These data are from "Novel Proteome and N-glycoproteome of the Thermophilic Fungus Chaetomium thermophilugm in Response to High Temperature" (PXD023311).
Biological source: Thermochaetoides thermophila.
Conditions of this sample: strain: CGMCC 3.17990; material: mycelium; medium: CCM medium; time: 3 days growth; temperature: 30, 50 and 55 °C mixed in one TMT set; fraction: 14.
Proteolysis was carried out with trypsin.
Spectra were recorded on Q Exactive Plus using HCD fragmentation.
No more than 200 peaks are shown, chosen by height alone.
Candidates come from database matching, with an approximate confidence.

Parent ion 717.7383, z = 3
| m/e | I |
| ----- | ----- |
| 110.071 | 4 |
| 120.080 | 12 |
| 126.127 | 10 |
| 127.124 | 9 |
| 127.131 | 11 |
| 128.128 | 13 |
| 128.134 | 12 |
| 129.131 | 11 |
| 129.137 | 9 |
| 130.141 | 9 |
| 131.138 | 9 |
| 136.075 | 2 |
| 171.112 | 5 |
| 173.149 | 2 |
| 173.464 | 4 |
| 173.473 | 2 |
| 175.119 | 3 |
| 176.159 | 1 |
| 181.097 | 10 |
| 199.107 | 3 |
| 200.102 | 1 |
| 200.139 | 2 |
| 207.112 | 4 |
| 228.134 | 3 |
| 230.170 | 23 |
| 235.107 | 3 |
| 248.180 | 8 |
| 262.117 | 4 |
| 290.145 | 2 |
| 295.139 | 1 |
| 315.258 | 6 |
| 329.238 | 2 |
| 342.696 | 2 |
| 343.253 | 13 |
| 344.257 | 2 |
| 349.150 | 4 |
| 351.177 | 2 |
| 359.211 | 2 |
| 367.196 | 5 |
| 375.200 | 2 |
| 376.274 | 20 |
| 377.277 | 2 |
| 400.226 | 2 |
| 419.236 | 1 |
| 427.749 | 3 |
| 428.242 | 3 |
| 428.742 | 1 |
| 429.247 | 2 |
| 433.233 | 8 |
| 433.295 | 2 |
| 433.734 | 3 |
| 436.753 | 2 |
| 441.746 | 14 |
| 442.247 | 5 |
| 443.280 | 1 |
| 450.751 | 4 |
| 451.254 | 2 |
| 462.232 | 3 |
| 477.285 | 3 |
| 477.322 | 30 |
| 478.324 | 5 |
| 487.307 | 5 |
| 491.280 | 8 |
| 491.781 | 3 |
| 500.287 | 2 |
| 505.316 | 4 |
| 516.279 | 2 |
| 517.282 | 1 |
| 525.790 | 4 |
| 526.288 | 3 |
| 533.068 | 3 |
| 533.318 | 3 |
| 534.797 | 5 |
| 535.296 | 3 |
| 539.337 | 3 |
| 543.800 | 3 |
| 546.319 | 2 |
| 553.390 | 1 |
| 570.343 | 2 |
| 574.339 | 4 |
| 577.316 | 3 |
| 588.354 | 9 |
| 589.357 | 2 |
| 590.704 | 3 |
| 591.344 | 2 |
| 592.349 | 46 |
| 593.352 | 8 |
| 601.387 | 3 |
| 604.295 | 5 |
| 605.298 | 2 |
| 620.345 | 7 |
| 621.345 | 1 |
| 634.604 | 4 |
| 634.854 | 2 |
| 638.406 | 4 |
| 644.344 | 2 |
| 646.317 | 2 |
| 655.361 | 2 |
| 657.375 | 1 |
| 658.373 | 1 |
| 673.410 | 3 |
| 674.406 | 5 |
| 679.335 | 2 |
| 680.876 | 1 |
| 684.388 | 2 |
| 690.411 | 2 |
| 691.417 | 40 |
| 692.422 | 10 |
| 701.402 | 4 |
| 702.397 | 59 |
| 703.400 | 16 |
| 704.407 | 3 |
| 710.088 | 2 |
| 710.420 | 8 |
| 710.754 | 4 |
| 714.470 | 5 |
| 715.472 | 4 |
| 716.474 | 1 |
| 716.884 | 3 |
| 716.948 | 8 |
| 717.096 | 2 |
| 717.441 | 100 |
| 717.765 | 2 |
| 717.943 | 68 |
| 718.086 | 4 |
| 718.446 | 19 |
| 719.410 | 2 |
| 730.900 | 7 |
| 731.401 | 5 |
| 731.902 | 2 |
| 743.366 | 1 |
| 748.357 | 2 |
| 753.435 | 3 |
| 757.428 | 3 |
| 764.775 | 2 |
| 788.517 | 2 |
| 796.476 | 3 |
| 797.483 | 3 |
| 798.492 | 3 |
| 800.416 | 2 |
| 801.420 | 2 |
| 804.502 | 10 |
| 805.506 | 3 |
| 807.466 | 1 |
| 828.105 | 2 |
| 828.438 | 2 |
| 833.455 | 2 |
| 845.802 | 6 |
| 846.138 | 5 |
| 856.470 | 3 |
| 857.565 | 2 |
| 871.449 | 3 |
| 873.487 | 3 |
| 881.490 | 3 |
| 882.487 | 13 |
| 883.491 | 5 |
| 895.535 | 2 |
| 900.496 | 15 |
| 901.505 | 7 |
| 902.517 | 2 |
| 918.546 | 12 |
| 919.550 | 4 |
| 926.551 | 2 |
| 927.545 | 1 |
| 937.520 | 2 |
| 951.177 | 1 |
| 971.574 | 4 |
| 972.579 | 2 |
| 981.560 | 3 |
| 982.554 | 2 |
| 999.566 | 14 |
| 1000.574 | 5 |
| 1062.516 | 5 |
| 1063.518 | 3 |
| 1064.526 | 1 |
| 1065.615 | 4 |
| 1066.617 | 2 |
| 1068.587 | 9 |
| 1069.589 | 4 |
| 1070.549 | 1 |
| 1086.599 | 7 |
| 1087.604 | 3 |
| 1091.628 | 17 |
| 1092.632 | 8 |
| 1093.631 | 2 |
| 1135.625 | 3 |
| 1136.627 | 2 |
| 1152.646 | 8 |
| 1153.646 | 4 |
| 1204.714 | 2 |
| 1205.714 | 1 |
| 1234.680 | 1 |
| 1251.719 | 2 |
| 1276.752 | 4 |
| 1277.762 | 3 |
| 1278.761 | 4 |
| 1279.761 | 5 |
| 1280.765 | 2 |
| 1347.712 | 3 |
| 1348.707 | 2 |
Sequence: (+229.16)-VGTTNPTVSFNLVDTK(+229.16), firm
Calculated mass: 2150.1989 Da | Precursor error: -2.7 ppm | Backbone bonds with an ion: 13 of 15 | Source protein: Probable dipeptidyl-aminopeptidase B (CTHT_0021920, G0S3Y9) | Measured neutral mass: 2150.193 Da
Fragment matches: b5 = 702.397 | y3 = 592.349 | y4 = 691.417 | y2 = 477.322 | tag ion = 230.170 | y1 = 376.274 | b5 M+1 = 703.400 | b7 = 900.496 | b8 = 999.566 | b7-H2O = 882.487 | reporter ion = 128.128 | reporter ion = 128.134 | F immonium = 120.080 | y6 = 918.546 | reporter ion = 129.131 | reporter ion = 127.131 | y4 M+1 = 692.422 | int. PT-H2O = 181.097 | y5 = 804.502 | reporter ion = 126.127 | reporter ion = 130.141 | reporter ion = 131.138 | reporter ion = 129.137 | reporter ion = 127.124 | b4 = 588.354 | b9-H2O = 1068.587 | y8 = 1152.646 | y3 M+1 = 593.352 | b7 M+1 = 901.505 | b9 = 1086.599 | b8 M+1 = 1000.574 | int. PT-CO = 171.112 | b7-H2O M+1 = 883.491 | a5 = 674.406 | y2 M+1 = 478.324 | b3 = 487.307 | y8 M+1 = 1153.646 | y3-H2O = 574.339 | b9-H2O M+1 = 1069.589 | y6 M+1 = 919.550 | int. SF-CO = 207.112 | int. SFN = 349.150 | a8 = 971.574 | y7 = 1065.615 | int. FN = 262.117 | y5 M+1 = 805.506 | int. SFNL = 462.232 | y8-NH3 = 1135.625 | int. PT = 199.107 | int. SF = 235.107 | y4-H2O = 673.410 | b9 M+1 = 1087.604 | b5 M+2 = 704.407 | b11 = 1347.712 | int. NL = 228.134 | b8-H2O = 981.560 | y1 M+1 = 377.277 | b4-H2O = 570.343 | b1 = 329.238 | int. NL-CO = 200.139 | b5-H2O = 684.388 | y7 M+1 = 1066.617 | y9 = 1251.719 | a8 M+1 = 972.579 | b4 M+1 = 589.357 | y8-NH3 M+1 = 1136.627 | int. FNL = 375.200 | b8-H2O M+1 = 982.554 | int. PTVSFN = 646.317 | b11 M+1 = 1348.707 | y9-NH3 = 1234.680